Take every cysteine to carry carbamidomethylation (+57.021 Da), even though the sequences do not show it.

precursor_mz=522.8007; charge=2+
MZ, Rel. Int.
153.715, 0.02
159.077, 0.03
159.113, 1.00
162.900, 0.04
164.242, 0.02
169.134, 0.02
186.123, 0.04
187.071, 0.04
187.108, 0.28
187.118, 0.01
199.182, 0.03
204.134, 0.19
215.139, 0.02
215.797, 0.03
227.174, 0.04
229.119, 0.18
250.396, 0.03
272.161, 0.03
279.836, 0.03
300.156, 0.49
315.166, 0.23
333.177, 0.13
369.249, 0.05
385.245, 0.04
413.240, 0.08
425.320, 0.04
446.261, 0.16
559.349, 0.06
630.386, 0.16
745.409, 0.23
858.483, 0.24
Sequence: SVLDALLEGK (0.99)
PTMs: none | Elemental formula: C46H81N11O16 | Precursor error: +0.5 ppm | Bond coverage: 7 of 9 | Stretches of unproven order: S1-V2, G9-K10
Fragment matches:
- 204.134: y2 +GK
- 333.177: y3 +E
- 446.261: y4 +L
- 559.349: y5 +L
- 630.386: y6 +A
- 745.409: y7 +D
- 187.108: b2 +SV
- 186.123: y2-H2O
- 315.166: y3-H2O
- 159.113: a2
- 159.077: internal DA-CO
- 187.071: internal DA
- 199.182: internal LL-CO
- 227.174: internal LL
- 229.119: internal LD
- 300.156: internal LDA
- 413.240: internal LDAL

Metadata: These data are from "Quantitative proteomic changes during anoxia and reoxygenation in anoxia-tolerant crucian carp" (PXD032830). The sample: organism: Carassius carassius. enzyme=trypsin. Instrument: Q Exactive.